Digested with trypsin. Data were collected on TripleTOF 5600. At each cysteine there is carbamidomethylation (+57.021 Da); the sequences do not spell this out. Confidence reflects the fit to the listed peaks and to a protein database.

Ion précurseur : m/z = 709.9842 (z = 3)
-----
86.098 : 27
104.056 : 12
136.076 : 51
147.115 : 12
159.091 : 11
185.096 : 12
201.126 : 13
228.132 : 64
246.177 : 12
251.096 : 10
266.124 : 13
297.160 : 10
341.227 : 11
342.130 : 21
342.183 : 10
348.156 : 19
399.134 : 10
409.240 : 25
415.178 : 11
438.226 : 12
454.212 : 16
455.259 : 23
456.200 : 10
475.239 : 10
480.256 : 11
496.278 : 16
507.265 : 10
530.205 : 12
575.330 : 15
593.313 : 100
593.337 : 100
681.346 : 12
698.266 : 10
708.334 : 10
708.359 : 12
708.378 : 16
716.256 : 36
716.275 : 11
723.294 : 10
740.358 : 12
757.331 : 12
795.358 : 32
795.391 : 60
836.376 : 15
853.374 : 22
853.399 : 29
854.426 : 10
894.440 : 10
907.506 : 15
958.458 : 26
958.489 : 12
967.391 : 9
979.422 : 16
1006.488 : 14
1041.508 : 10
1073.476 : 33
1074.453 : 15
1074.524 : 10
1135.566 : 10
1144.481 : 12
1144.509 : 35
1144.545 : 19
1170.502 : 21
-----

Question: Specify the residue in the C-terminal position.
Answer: The residue is lysine (K).

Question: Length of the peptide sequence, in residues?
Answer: A total of 19 residues.

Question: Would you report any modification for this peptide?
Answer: None.

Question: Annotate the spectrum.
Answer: 86.098 [Imm-L/I], 136.076 [Imm-Y], 147.115 [y1], 228.132 [b2], 246.177 [y2], 342.130 [internal-PED], 348.156 [internal-PSY], 409.240 [y3], 438.226 [b4-17], 455.259 [b4], 496.278 [y4], 575.330 [y5-18], 593.337 [y5], 681.346 [b6], 708.359 [y6], 795.391 [y7], 836.376 [b8-17], 853.399 [b8], 958.458 [y8], 1073.476 [y9], 1144.509 [y10], 1170.502 [b11]

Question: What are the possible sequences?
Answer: LNINPEDGMADYSDPSYVK, probability 99%

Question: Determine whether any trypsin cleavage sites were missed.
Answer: Zero missed sites.

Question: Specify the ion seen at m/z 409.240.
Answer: That peak, m/z 409.240, is y3: the last 3 residues (YVK), charge 1+.

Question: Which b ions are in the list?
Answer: b2, b4, b6, b8 and b11.